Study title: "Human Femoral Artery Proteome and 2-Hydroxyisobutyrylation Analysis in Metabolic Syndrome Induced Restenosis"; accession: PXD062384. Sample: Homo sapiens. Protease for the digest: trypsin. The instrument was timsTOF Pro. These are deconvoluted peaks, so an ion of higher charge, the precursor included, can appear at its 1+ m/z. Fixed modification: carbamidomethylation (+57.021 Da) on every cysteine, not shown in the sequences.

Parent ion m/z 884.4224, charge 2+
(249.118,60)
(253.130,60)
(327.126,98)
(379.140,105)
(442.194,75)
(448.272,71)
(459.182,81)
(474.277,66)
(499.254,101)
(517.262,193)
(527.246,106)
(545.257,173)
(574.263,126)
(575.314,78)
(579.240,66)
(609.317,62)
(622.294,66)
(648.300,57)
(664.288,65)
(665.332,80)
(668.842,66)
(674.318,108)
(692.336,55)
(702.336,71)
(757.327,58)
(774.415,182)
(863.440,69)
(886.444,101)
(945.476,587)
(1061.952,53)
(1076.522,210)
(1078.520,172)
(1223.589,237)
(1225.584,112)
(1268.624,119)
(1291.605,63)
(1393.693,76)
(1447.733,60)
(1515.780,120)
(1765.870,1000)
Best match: ESSAGIFMGNAGATGLER
Confidence: 90%
Modified residues: none
Formula: C73H118N22O27S
Theoretical neutral mass: 1766.8257 Da
Bonds covered: 8 of 17
Taxon: Homo sapiens
Peak labels:
474.277 y4
517.262 a6
527.246 b6-H2O
545.257 b6
575.314 y5
668.842 y13^2
674.318 b7-H2O
692.336 b7
774.415 y8
945.476 y10
1076.522 y11
1223.589 y12
1393.693 y14
1447.733 y15-NH3